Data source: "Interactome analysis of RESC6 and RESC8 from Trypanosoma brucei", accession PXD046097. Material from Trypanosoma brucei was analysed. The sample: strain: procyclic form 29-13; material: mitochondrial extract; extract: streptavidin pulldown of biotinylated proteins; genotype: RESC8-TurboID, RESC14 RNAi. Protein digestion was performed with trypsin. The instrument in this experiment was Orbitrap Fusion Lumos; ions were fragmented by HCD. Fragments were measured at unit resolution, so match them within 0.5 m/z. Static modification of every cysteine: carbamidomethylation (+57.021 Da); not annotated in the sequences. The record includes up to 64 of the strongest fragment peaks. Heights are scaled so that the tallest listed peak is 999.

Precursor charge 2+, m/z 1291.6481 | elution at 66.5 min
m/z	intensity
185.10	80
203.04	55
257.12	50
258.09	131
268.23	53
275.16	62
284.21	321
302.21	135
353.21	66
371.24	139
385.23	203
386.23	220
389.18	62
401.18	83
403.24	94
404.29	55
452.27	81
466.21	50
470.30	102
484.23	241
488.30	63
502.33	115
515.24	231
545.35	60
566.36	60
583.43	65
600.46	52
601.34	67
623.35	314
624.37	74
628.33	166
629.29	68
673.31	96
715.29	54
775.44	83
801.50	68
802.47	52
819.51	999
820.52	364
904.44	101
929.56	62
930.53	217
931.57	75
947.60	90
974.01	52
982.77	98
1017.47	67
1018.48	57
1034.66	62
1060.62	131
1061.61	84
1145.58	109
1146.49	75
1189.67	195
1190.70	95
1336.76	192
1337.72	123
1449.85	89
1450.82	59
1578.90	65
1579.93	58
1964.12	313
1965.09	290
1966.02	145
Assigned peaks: 185.10: b2-H2O+; 203.04: b2+; 257.12: y2-H2O+; 258.09: y2-NH3+; 275.16: y2+; 284.21: b3-H2O+; 302.21: b3+; 385.23: y3-H2O+; 386.23: y3-NH3+; 401.18: b4+; 403.24: y3+; 470.30: b5-H2O+; 488.30: b5+; 566.36: y4+; 601.34: b6-H2O+; 623.35: y5+; 624.37: y5+ 13C; 801.50: y7-H2O+; 819.51: y7+; 820.52: y7+ 13C; 929.56: y8-H2O+; 930.53: y8-NH3+; 931.57: y8-NH3+ 13C; 947.60: y8+; 982.77: y16++; 1060.62: y9+; 1061.61: y9+ 13C; 1189.67: y10+; 1190.70: y10+ 13C; 1336.76: y11+; 1337.72: y11+ 13C; 1449.85: y12+; 1450.82: y12+ 13C; 1578.90: y13+; 1579.93: y13+ 13C; 1964.12: y16+; 1965.09: y16+ 13C
Candidates:
#1 TTVVSMPCQELFELQPVGYQQK (0.99)
Mods: only the fixed ones
Precursor mass error: +10.1 ppm
Intensity explained: 70%
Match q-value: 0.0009
Species: Trypanosoma brucei
Precursor neutral mass: 2581.282 Da